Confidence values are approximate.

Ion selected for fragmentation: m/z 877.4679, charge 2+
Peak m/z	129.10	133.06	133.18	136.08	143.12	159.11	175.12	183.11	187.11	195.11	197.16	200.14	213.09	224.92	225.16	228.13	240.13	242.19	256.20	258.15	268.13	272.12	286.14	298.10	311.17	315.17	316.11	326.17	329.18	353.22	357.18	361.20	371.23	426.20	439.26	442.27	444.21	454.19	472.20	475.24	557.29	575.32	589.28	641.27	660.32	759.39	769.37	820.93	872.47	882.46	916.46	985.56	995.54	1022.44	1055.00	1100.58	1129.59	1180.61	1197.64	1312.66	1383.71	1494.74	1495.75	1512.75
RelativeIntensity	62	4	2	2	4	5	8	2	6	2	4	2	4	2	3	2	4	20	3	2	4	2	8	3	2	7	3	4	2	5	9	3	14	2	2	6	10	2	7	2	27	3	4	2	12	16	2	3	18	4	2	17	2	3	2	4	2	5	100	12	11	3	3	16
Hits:
  LKEADPDIIVANNWR 99%
Cleavages seen: 14 of 14
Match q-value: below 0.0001
Species: Streptomyces peucetius
Precursor neutral mass: 1752.921 Da
Matched peaks:
y1: 175.12
DP internal: 213.09
b2-NH3: 225.16
KE-H2O internal: 240.13
b2: 242.19
KE internal: 258.15
EAD-H2O internal: 298.10
KEA-H2O internal: 311.17
EAD internal: 316.11
PDI internal: 326.17
KEA internal: 329.18
b3-H2O: 353.22
y2: 361.20
b3: 371.23
PDII internal: 439.26
b4: 442.27
KEAD internal: 444.21
y3: 475.24
b5: 557.29
y4: 589.28
y5: 660.32
y6: 759.39
b7: 769.37
y14 2+: 820.93
y7: 872.47
b8: 882.46
y8: 985.56
b9: 995.54
y9: 1100.58
y10-NH3: 1180.61
y10: 1197.64
y11: 1312.66
y12: 1383.71
y13-H2O: 1494.74
y13-H2O M+1: 1495.75
y13: 1512.75

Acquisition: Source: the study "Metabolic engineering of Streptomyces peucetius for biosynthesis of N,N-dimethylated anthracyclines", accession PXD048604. Taxonomy: Streptomyces peucetius subsp. caesius. Digest: trypsin. Acquisition details: instrument Q Exactive HF, fragmentation HCD.